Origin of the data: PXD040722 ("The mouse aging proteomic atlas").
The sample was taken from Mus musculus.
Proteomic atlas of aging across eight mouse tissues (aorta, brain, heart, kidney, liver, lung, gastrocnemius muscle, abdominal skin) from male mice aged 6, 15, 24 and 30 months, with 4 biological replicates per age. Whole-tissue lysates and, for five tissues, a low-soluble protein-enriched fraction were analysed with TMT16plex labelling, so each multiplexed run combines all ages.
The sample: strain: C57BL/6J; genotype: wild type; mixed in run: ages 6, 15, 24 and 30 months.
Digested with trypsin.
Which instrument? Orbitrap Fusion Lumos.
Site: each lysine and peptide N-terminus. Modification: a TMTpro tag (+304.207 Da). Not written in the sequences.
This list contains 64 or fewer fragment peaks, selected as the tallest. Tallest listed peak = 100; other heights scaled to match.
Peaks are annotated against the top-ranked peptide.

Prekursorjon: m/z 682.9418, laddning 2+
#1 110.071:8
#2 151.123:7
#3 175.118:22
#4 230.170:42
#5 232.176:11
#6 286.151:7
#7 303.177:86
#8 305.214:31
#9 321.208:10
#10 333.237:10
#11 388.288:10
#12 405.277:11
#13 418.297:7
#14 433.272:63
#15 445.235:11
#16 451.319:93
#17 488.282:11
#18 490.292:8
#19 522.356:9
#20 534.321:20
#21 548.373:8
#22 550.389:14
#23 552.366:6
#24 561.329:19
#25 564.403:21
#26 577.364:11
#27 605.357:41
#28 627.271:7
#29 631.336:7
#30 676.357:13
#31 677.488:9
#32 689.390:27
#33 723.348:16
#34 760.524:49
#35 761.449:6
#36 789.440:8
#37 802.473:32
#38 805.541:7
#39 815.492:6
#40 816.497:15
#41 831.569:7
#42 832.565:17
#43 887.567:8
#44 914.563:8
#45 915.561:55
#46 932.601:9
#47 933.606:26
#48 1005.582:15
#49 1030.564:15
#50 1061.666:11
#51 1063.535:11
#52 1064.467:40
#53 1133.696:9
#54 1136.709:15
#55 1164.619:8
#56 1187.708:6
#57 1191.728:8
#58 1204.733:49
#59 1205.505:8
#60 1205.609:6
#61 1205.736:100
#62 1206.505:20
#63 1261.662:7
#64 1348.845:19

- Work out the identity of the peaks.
  305.214	tag ion
405.277	a1
433.272	b1
451.319	y1
534.321	b2
550.389	y2
577.364	a3
605.357	b3
760.524	y4
815.492	b5
831.569	y5
914.563	b6
932.601	y6

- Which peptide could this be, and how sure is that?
  QTAPLVK, good

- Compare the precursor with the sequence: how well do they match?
  The computed m/z is 682.9415; the error is therefore +0.5 ppm.